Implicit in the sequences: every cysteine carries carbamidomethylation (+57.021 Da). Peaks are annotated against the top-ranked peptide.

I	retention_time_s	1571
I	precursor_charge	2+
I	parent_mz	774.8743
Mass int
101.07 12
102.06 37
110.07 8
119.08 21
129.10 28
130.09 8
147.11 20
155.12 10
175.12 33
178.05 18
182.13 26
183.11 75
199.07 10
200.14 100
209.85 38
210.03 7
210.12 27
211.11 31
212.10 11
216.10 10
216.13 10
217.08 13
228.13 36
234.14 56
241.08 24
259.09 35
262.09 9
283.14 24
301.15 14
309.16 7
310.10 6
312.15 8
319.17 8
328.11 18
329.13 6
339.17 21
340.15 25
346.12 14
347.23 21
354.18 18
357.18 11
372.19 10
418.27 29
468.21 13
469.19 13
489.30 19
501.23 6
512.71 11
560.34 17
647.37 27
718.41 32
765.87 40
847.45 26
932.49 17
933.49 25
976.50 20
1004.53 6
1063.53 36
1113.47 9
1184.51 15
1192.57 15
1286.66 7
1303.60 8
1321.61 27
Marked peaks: 147.11 -> y1 +K | 234.14 -> y2 +S | 347.23 -> y3 +I | 418.27 -> y4 +A | 489.30 -> y5 +A | 560.34 -> y6 +A | 647.37 -> y7 +S | 718.41 -> y8 +A | 847.45 -> y9 +E | 976.50 -> y10 +E | 1063.53 -> y11 +S | 1192.57 -> y12 +E | 1321.61 -> y13 +E | 228.13 -> b2 +QV | 357.18 -> b3 +E | 129.10 -> y1-H2O | 130.09 -> y1-NH3 | 216.13 -> y2-H2O | 1303.60 -> y13-H2O | 210.12 -> b2-H2O | 211.11 -> b2-NH3 | 339.17 -> b3-H2O | 340.15 -> b3-NH3 | 468.21 -> b4-H2O | 469.19 -> b4-NH3 | 1113.47 -> b11-H2O | 1184.51 -> b12-H2O | 101.07 -> a1 | 200.14 -> a2 | 765.87 -> precursor-H2O++ | 199.07 -> int(ES-H2O) | 217.08 -> int(ES) | 241.08 -> int(EE-H2O) | 259.09 -> int(EE) | 301.15 -> int(ASAA) | 328.11 -> int(EES-H2O) | 346.12 -> int(EES) | 102.06 -> Imm-E
Proposed sequence: QVEESEEASAAAISK
P(correct): 99%
Theoretical neutral mass: 1547.7315 Da; Mass error: +1.6 ppm; Backbone bonds with an ion: 13 of 14; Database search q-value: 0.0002; Order not shown by the fragments: Q1-V2

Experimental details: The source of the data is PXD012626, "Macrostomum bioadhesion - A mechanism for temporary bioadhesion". The sample was prepared from Macrostomum lignano. Conditions of this sample: strain: DV1; material: tail tissue; extract: deglycosylated. Protease for the digest: trypsin. Note that the data were acquired on Q Exactive with HCD fragmentation.